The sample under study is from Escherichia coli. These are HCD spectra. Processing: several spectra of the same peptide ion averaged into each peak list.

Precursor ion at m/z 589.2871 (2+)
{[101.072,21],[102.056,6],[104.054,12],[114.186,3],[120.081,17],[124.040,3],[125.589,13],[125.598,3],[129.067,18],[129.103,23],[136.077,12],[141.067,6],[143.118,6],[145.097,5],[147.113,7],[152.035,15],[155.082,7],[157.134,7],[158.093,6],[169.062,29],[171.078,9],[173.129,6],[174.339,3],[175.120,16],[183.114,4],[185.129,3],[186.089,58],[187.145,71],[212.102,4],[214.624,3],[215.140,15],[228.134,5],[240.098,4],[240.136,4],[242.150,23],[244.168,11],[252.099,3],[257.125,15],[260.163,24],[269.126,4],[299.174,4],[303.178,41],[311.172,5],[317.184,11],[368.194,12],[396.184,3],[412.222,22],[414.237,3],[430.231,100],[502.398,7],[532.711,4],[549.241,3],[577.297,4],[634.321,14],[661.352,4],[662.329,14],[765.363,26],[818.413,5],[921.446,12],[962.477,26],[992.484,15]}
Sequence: GQAGVMGFP(+31.99)GPK - 99%
Molecular formula: C51H80N14O16S
Order not shown by the fragments: G1-Q2, G4-V5, P9-G10
Explained peaks: 101.072 [imm Q], 104.054 [imm M], 120.081 [imm F], 129.103 [y1-H2O], 147.113 [y1], 158.093 [a2], 169.062 [b2-NH3], 186.089 [b2], 228.134 [int(AGV)], 240.098 [b3-NH3], 244.168 [y2], 257.125 [b3], 396.184 [b5-NH3], 412.222 [y4-H2O], 430.231 [y4], 577.297 [y5], 634.321 [y6], 765.363 [y7], 921.446 [y9], 992.484 [y10]